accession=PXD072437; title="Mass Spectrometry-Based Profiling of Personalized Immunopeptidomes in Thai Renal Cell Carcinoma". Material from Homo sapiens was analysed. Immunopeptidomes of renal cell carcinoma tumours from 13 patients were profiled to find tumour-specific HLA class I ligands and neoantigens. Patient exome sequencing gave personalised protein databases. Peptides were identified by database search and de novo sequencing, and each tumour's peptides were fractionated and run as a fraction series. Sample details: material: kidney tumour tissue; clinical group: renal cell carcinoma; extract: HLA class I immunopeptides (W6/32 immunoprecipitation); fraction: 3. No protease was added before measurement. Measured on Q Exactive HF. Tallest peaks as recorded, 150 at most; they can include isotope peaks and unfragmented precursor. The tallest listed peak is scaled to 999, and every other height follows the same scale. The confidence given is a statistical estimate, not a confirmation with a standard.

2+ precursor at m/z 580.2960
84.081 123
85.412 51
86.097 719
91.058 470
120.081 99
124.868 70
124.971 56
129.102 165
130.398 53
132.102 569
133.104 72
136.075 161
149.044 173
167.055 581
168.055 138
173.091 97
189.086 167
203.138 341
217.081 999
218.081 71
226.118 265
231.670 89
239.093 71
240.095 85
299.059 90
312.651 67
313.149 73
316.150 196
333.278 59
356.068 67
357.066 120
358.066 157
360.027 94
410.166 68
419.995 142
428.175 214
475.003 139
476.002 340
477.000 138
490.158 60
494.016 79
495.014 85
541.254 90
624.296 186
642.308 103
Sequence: SEVPQSDLTAL (secure, 98%)
PTMs: none
Share of listed intensity explained: 42%
Backbone bonds with an ion: 4 of 10
Taxon: Homo sapiens
Measured neutral mass: 1158.577 Da
Order not shown by the fragments: S1-E2, P4-T9
Explained peaks: 132.102 [y1], 203.138 [y2], 217.081 [b2], 316.150 [b3], 189.086 [a2], 313.149 [internal PQS], 428.175 [internal PQSD], 642.308 [internal PQSDLT], 86.097 [imm L/I], 133.104 [y1 13C]